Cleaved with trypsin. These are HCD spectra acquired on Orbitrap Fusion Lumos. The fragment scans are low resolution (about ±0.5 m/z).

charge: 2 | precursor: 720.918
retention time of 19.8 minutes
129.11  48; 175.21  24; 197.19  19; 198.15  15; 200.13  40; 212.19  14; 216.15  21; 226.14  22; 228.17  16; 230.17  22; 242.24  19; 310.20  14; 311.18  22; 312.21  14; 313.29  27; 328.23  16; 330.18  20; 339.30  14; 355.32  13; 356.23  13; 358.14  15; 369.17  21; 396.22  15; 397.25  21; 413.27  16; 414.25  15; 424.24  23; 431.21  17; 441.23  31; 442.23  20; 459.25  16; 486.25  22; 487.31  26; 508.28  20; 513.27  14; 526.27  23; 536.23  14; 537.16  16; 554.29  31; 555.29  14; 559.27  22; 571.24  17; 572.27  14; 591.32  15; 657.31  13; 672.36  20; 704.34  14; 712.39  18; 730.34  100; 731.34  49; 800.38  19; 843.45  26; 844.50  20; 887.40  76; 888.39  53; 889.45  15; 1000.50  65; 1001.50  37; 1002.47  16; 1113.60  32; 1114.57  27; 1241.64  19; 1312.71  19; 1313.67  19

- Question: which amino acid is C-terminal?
  Arginine [R].

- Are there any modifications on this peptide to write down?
  Negative.

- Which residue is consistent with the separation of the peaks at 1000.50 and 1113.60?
  gap=113.10; residue=leucine or isoleucine (L/I); residue mass=113.08

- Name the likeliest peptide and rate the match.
  KAQLLSQIQQQR - near certain

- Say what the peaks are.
  y1	175.21
y3	431.21
y4	559.27
y5	672.36
y6	800.38
y7	887.40
y8	1000.50
y9	1113.60
y10	1241.64
y11	1312.71
b2	200.13
b3	328.23
b4	441.23
b5	554.29
b3-H2O	310.20
b3-NH3	311.18
b4-NH3	424.24
b5-H2O	536.23
a5	526.27
a4 or y3-H2O	413.27
b5 13C	555.29
y7 13C	888.39
y8 13C	1001.50
y9 13C	1114.57
y11 13C	1313.67

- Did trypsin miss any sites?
  1 missed: after K1.

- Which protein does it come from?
  Uncharacterized protein YqjK (yqjK, Q47710), residues 11 to 22.